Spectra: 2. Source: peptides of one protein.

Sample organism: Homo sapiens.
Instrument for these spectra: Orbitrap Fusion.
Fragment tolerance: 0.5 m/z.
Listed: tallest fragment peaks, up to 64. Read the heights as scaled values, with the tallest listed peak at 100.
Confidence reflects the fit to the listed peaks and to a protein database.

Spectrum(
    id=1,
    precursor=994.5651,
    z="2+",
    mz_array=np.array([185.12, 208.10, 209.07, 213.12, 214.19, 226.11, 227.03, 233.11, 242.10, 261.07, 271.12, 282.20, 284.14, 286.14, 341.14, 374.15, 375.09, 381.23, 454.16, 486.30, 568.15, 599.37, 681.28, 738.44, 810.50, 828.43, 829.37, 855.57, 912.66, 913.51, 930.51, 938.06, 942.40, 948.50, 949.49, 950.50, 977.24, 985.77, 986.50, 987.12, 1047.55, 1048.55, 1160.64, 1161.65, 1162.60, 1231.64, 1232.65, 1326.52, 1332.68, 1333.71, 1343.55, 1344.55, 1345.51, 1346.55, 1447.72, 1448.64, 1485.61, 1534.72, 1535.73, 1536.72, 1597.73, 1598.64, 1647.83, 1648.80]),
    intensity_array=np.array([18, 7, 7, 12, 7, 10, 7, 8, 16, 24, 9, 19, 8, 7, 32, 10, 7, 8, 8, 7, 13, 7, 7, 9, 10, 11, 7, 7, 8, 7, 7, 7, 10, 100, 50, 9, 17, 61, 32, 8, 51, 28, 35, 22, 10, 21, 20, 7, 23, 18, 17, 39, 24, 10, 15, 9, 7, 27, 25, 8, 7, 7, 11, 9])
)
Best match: VLQLSDTAIVPIGYHVPR[Label:13C(6)15N(4)] 0.99
Matched peaks: y1 or a2 at 185.12; b2 at 213.12; y2 at 282.20; b3 at 341.14; y3 at 381.23; b4 at 454.16; y5 at 681.28; y6 at 738.44; b8-H2O at 810.50; b8 at 828.43; b8 13C at 829.37; y8-H2O at 930.51; y8 at 948.50; y8 13C at 949.49; precursor-H2O^2 at 985.77; precursor-NH3^2 at 986.50; y9 at 1047.55; y9 13C at 1048.55; y10 at 1160.64; y10 13C at 1161.65; y11 at 1231.64; y12 at 1332.68; y12 13C at 1333.71; y13 at 1447.72; y13 13C at 1448.64; y14 at 1534.72; y14 13C at 1535.73; y15 at 1647.83; y15 13C at 1648.80

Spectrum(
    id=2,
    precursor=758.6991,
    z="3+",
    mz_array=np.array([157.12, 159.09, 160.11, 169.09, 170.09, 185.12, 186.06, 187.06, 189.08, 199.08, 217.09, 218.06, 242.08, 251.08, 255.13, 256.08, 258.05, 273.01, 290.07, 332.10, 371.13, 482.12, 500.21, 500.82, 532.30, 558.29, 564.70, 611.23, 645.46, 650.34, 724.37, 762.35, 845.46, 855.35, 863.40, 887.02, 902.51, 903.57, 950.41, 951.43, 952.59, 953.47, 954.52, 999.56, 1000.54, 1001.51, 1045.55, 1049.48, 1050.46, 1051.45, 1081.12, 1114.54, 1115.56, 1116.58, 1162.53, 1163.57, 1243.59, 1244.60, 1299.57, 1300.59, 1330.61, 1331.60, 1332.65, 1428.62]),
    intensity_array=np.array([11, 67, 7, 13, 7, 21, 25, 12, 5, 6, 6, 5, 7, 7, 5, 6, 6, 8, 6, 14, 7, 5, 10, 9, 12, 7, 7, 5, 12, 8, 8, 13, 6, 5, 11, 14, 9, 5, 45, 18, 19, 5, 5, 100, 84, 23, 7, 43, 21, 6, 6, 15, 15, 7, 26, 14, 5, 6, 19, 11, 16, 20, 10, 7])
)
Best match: LAWMGTWEHLVSTGFNQMR[Label:13C(6)15N(4)] 0.99
Matched peaks: a2 at 157.12; W immonium at 159.09; y1 or b2 at 185.12; b3^2 at 186.06; b3 at 371.13; y4 at 558.29; y11^2 at 650.34; y6 at 762.35; y7-H2O at 845.46; y7 at 863.40; y15^2 at 887.02; y8 at 950.41; y8 13C at 951.43; y16^2 at 952.59; y9 at 1049.48; y9 13C at 1050.46; y18^2 at 1081.12; y10 at 1162.53; y10 13C at 1163.57; y11 at 1299.57; y11 13C at 1300.59; y12 at 1428.62

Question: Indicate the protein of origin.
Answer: Coronin-7 (CORO7, P57737).

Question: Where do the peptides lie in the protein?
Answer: LAWMGTWEHLVSTGFNQMR (218-236), VLQLSDTAIVPIGYHVPR (330-347).

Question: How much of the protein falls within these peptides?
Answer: Sequence coverage is 4% (37 of 925 residues).